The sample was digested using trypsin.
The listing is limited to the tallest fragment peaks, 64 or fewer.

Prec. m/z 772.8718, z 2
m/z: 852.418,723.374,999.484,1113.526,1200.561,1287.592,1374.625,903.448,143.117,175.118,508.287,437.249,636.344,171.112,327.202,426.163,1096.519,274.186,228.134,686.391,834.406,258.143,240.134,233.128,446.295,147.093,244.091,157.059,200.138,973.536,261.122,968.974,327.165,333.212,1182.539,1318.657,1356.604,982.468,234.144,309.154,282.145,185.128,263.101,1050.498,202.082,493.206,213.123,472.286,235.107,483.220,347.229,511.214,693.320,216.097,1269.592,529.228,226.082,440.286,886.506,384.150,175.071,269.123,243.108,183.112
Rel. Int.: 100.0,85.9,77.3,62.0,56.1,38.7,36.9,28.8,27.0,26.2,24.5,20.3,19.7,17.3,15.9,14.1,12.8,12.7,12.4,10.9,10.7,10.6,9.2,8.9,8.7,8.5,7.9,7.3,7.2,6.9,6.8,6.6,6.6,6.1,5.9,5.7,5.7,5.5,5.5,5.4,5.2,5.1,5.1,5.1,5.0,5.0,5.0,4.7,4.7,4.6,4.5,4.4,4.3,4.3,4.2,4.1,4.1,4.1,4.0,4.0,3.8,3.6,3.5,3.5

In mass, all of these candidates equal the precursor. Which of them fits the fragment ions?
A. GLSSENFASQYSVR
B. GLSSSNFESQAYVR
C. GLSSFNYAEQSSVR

Choice B (GLSSSNFESQAYVR).

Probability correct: 0.99
Peak assignments:
852.42 → y7
723.37 → y6
999.48 → y8
1113.53 → y9
1200.56 → y10
1287.59 → y11
1374.63 → y12
143.12 → a2
175.12 → y1
508.29 → y4
437.25 → y3
636.34 → y5
171.11 → b2
274.19 → y2
834.41 → y7-H2O
258.14 → b3
240.13 → b3-H2O
157.06 → int(SS-H2O)
327.17 → b4-H2O
1182.54 → y10-H2O
1356.60 → y12-H2O
982.47 → y8-NH3
202.08 → int(SN)
235.11 → int(AY)
693.32 → b7
216.10 → int(SQ)
1269.59 → y11-H2O
529.23 → b6-NH3
175.07 → int(SS)